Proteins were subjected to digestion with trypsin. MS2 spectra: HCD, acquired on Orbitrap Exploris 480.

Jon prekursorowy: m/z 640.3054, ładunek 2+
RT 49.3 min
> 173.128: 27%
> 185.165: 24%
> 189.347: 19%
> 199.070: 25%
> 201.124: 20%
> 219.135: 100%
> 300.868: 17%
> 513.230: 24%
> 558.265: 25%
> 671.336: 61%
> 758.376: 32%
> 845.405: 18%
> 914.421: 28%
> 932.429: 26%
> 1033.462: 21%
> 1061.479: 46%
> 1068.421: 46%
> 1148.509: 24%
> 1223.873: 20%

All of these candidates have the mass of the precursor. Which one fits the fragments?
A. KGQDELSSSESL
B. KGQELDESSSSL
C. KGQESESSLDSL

It's A: KGQDELSSSESL. Tally of matched b and y ions: 7 for A, 4 for B and 3 for C.

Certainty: secure, 99%
Fragment assignments: y2 = 219.135 | b6 = 671.336 | b10 = 1061.479 | b7 = 758.376 | b9-H2O = 914.421 | b9 = 932.429 | b11 = 1148.509 | y2-H2O = 201.124 | b8 = 845.405